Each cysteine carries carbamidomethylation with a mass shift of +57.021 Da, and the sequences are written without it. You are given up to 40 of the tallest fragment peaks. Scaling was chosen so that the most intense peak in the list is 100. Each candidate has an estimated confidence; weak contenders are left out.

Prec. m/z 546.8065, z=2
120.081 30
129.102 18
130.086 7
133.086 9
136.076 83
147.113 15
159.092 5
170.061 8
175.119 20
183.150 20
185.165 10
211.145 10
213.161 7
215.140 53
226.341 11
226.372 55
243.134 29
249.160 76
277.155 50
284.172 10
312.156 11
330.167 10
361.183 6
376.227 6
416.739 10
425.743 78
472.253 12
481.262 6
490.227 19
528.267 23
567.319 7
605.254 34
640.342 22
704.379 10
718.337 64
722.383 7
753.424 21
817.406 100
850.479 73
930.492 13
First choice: LEPLENLHK (99%)
Modified residues: none
Matched intensity: 33%
Bond coverage: 5 of 8
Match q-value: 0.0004
Observed mass: 1091.598 Da
Specificity: one end was not made by the enzyme
Residues the ladder does not order: L1-E2, E5-L7
Assigned peaks:
- 147.11: y1
- 284.17: y2
- 640.34: y5
- 753.42: y6
- 850.48: y7
- 425.74: y7^2+
- 243.13: b2
- 129.10: y1-H2O
- 130.09: y1-NH3
- 416.74: y7-H2O^2+
- 481.26: y8-H2O^2+
- 215.14: a2
- 567.32: int PLENL

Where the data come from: The specimen is from Homo sapiens. Sample conditions: strain: MCF7; material: cells; extract: pan-14-3-3 immunoprecipitation. The peptides come from proteins digested with trypsin. The spectra come from Orbitrap Exploris 480, and fragmentation was by HCD.